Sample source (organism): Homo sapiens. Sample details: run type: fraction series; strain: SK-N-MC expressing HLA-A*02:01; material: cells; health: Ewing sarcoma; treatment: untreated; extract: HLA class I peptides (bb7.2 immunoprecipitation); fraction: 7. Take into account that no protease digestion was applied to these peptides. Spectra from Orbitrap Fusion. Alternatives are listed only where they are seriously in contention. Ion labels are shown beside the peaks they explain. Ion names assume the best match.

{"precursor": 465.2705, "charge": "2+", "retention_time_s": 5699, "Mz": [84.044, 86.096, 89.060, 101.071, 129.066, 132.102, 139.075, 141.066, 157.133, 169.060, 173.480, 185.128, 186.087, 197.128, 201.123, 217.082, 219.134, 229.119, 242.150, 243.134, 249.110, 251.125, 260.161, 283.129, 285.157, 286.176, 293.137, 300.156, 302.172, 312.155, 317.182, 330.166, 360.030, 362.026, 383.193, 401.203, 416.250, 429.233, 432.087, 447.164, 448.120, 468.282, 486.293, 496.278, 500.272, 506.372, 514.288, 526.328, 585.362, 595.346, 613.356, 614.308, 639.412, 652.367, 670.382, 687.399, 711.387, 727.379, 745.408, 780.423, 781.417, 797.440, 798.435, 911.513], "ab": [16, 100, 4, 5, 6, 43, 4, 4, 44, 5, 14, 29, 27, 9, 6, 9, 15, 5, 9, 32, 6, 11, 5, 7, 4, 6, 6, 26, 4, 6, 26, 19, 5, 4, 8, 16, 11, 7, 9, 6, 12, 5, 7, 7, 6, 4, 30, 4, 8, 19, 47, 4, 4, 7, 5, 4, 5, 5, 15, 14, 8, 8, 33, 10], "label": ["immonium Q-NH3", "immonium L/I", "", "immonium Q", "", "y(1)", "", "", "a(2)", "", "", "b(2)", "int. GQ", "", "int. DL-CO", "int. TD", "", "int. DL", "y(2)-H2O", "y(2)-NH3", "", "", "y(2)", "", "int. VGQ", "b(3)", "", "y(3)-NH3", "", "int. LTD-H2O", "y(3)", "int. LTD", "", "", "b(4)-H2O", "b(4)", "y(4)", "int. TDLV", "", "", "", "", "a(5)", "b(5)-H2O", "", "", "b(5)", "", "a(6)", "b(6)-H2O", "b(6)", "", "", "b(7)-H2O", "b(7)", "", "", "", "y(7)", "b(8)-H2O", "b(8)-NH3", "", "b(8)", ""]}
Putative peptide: ALTDLVGQL
Posterior probability: 0.99
Elemental formula: C41H72N10O14
Calculated mass: 928.5229 Da
Observed mass: 928.526 Da